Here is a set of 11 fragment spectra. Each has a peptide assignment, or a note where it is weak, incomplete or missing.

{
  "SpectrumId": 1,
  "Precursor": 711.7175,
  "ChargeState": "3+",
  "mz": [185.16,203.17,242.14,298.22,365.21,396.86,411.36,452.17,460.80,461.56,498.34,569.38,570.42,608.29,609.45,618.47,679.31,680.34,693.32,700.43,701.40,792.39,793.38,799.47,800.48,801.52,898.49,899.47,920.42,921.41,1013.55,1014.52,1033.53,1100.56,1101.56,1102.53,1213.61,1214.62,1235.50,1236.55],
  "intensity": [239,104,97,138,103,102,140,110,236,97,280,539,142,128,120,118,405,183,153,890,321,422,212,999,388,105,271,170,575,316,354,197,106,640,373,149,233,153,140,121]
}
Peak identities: y1 = 185.16, y2 = 298.22, b3 = 365.21, b7 2+ = 396.86, y3 = 411.36, b8 2+ = 460.80, y4 = 498.34, y5 = 569.38, y5 isotope = 570.42, b5 = 608.29, b11 2+ = 618.47, b6 = 679.31, b6 isotope = 680.34, y6 = 700.43, y6 isotope = 701.40, b7 = 792.39, b7 isotope = 793.38, y7 = 799.47, y7 isotope = 800.48, y8 = 898.49, y8 isotope = 899.47, b8 = 920.42, b8 isotope = 921.41, y9 = 1013.55, y9 isotope = 1014.52, b9 = 1033.53, y10 = 1100.56, y10 isotope = 1101.56, y11 = 1213.61, y11 isotope = 1214.62, b11 = 1235.50, b11 isotope = 1236.55
Candidate peptides:
#1 VQHQDALQISDVVMASLLR[+10.0083] [99%]

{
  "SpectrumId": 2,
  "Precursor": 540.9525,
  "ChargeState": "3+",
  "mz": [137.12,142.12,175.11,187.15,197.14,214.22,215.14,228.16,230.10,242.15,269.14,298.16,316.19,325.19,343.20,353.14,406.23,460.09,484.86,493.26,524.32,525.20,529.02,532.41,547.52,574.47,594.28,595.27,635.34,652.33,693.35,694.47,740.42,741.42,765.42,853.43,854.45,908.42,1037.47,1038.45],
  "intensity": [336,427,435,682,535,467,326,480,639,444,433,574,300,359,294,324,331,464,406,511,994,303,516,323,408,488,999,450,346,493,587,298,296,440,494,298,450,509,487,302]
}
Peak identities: y1-H2O = 137.12, a2 = 187.15, b2-H2O = 197.14, y2 = 269.14, b3-H2O = 325.19, b3 = 343.20, y3 = 406.23, y4 = 493.26, y5 = 594.28, y5 isotope = 595.27, y6 = 693.35, y6 isotope = 694.47, y8 = 908.42, y9 = 1037.47, y9 isotope = 1038.45
Candidate peptides:
#1 LTQIQESQVTSHNK[+8.0142] [99%]

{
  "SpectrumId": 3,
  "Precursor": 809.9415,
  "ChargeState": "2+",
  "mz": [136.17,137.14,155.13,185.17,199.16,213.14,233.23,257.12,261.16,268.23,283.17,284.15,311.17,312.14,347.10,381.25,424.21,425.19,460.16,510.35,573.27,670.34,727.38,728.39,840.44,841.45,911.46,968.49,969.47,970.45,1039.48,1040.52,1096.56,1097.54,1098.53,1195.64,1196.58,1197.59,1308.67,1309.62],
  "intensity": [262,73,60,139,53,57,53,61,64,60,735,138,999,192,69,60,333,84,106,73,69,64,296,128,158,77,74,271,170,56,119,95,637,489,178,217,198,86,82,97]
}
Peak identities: y1 = 155.13, y2 = 268.23, a2 = 283.17, b2 = 311.17, y3 = 381.25, b3 = 424.21, b3 isotope = 425.19, y4 = 510.35, y5 = 670.34, y6 = 727.38, y7 = 840.44, y7 isotope = 841.45, y8 = 911.46, y9 = 968.49, y9 isotope = 969.47, y10 = 1039.48, y10 isotope = 1040.52, y11 = 1096.56, y11 isotope = 1097.54, y12 = 1195.64, y12 isotope = 1196.58, y13 = 1308.67
Candidate peptides:
#1 YFLVGAGAIGC[+57.0215]ELLK[+8.0142] [99%]

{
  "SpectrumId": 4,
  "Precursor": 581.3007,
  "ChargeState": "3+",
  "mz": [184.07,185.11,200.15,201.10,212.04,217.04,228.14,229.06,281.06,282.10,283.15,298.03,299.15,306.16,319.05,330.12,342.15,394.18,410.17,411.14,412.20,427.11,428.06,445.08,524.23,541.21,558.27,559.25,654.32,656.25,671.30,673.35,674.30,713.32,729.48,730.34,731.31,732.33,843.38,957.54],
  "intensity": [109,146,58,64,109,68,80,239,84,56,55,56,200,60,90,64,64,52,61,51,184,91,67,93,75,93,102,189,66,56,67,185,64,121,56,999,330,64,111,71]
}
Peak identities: y1 = 185.11, a2 = 201.10, b2-NH3 = 212.04, b2 = 229.06, y2-H2O = 281.06, b3-H2O = 298.03, y2 = 299.15, y3-H2O = 394.18, y3 = 412.20, b4-H2O = 427.11, b4 = 445.08, b5-NH3 or y4-H2O = 541.21, b5 = 558.27, y4 = 559.25, b6-NH3 = 654.32, b6 = 671.30, y5 = 673.35, y5 isotope = 674.30, y6-NH3 or b13-H2O 2+ = 713.32, y6 = 730.34, y6 isotope = 731.31, y7 = 843.38, y8 = 957.54
Candidate peptides:
#1 NNSELLNNLGNFINR[+10.0083] [99%]

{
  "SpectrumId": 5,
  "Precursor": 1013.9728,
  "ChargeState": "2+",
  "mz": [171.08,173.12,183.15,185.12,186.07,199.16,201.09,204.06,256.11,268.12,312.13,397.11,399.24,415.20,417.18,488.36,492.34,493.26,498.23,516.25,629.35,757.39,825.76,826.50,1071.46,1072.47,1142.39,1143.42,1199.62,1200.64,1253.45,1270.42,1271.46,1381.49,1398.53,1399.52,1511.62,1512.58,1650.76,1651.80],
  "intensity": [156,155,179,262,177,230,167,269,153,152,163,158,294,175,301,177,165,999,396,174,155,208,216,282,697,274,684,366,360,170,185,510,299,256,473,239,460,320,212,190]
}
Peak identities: nothing assigned
Candidate peptides: no confident match

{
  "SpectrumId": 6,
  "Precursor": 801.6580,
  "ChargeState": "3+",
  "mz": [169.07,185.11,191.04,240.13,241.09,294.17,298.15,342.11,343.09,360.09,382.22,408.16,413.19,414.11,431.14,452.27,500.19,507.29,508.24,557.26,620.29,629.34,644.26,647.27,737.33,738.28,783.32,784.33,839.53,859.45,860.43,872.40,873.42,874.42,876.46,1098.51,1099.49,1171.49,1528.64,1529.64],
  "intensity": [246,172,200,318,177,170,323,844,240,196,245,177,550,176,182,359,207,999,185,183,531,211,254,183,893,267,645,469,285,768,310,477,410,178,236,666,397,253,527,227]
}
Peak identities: nothing assigned
Candidate peptides: unknown

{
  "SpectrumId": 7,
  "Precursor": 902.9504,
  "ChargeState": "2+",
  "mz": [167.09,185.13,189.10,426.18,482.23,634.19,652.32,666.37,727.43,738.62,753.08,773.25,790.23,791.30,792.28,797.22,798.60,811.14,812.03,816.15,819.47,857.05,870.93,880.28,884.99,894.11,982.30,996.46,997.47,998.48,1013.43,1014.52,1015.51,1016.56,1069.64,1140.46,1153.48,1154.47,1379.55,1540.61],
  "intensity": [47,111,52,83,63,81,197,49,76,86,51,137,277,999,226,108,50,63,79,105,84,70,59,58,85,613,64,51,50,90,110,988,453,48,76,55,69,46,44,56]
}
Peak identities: y1-H2O = 167.09, y1 = 185.13, y3 = 426.18, b4 = 482.23, y10 2+ or y5-H2O = 634.19, y5 = 652.32, b7-H2O = 773.25, b7 = 791.30, b7 isotope = 792.28, parent-H2O 2+ = 894.11, y8 = 1014.52, y8 isotope = 1015.51, b10 = 1153.48, b10 isotope = 1154.47, b12 = 1379.55
Candidate peptides:
#1 R[+10.0083]GEEGHDPK[+8.0142]EPEQLR[+10.0083] [99%]

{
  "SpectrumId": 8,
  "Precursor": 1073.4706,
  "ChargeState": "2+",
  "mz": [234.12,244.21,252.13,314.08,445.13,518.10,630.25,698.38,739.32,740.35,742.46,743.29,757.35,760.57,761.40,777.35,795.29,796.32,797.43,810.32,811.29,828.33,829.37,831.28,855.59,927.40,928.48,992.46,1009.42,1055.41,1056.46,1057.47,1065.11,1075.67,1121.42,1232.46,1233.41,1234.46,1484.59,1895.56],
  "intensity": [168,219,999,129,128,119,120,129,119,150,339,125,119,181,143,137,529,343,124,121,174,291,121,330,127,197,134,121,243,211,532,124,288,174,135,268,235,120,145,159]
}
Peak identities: y2-H2O = 234.12, y2 = 252.13, y14 2+ = 742.46, y7 = 777.35, y16 2+ = 855.59, y10 = 992.46, y18 2+ = 1009.42, y11 = 1121.42, y12-NH3 = 1232.46, y12-NH3 isotope = 1233.41
Candidate peptides:
#1 EC[+57.0215]FPEPHQETGGPQGQDPK[+8.0142] [99%]

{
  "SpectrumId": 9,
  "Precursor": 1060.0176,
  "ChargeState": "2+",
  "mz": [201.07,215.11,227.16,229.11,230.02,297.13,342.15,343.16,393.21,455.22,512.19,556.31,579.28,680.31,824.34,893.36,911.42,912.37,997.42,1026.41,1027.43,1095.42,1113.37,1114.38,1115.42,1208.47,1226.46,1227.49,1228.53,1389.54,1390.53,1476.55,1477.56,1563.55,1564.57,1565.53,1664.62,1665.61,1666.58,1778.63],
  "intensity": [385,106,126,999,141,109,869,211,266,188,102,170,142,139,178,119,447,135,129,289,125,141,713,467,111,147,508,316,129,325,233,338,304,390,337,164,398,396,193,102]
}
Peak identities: a2 = 201.07, b2 = 229.11, b3 = 342.15, y3 = 393.21, b4 = 455.22, b5 = 556.31, y5 = 579.28, y6 = 680.31, y8 = 824.34, b8 = 893.36, y9 = 911.42, y9 isotope = 912.37, y10 = 1026.41, y10 isotope = 1027.43, y11-H2O = 1095.42, y11 = 1113.37, y11 isotope = 1114.38, b11 or y12-H2O = 1208.47, y12 = 1226.46, y12 isotope = 1227.49, y13 = 1389.54, y13 isotope = 1390.53, y14 = 1476.55, y14 isotope = 1477.56, y15 = 1563.55, y15 isotope = 1564.57, y16 = 1664.62, y16 isotope = 1665.61
Candidate peptides:
#1 DLLLTSSYLSDSGSTGEHTK[+8.0142] [99%]

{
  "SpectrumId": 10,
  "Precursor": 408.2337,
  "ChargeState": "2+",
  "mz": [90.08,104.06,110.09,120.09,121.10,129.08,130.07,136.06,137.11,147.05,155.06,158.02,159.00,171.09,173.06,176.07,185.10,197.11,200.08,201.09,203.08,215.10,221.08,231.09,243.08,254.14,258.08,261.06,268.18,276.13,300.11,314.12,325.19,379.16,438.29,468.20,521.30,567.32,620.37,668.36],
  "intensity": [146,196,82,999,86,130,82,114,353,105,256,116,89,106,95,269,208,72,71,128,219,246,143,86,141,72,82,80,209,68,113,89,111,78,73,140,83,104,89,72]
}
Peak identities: nothing assigned
Candidate peptides: none found

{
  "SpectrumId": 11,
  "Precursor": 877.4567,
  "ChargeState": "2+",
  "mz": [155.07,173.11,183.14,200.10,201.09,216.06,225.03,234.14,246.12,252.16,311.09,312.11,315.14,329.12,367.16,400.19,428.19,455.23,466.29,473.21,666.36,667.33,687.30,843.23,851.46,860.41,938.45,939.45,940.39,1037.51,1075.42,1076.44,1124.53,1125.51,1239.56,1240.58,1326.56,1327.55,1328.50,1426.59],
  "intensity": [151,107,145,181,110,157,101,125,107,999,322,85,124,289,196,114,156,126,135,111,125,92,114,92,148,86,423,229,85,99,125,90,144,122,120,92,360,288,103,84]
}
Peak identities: y1 = 155.07, a2 = 173.11, b2-H2O = 183.14, b2 = 201.09, y2-H2O = 234.14, y2 = 252.16, b3-H2O = 311.09, b3 = 329.12, y3 = 367.16, a4 = 400.19, b4 = 428.19, y4 = 466.29, y6 = 666.36, y8 = 851.46, y9 = 938.45, y9 isotope = 939.45, y10 = 1037.51, y11 = 1124.53, y11 isotope = 1125.51, y12 = 1239.56, y12 isotope = 1240.58, y13 = 1326.56, y13 isotope = 1327.55
Candidate peptides:
#1 LSQVSDSVSGQTVVDPK[+8.0142] [99%]

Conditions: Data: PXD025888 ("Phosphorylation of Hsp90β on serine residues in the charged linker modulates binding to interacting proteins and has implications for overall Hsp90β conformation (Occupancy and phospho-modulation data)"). The sample is from Homo sapiens. Mass spectrometer: Orbitrap Fusion. Fragment masses are of low resolution, good to about 0.5 m/z.